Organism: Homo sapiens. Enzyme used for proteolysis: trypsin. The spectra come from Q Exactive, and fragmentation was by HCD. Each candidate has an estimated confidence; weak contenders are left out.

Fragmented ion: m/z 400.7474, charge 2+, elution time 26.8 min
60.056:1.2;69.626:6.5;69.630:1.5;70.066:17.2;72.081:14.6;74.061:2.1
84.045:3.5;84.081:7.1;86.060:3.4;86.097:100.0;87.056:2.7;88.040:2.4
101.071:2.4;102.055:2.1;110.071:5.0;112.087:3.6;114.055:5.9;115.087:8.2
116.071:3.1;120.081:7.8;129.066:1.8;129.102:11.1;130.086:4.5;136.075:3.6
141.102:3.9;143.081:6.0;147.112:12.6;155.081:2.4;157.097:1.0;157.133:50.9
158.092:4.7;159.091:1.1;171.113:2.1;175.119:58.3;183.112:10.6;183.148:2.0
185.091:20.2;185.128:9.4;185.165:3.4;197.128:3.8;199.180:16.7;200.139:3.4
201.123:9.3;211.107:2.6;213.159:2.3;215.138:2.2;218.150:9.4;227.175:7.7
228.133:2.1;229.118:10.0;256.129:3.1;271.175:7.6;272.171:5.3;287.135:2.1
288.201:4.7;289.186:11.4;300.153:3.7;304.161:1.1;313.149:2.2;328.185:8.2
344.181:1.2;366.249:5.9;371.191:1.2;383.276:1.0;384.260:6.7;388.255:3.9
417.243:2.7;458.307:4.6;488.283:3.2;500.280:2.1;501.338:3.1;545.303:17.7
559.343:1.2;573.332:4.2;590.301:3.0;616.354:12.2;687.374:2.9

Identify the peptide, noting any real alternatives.
ALDLVAAK
Est. probability: 99%

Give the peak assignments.
imm. V 72.08
imm. K-NH3 84.08
imm. L/I 86.10
imm. D 88.04
internal AA-CO 115.09
y1-H2O 129.10
y1-NH3 130.09
internal AA 143.08
y1 147.11
a2 157.13
internal VA 171.11
b2 185.13
internal LV-CO 185.17
y2-H2O 200.14
y2-NH3 201.12
internal LV 213.16
y2 218.15
internal LD 229.12
y3-H2O 271.18
y3 289.19
b3 300.15
internal DLV 328.19
y4 388.26
y5 501.34

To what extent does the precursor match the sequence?
Taking 400.7475 as the calculated m/z, the error equals -0.1 ppm.

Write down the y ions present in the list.
y1, y2, y3, y4 and y5.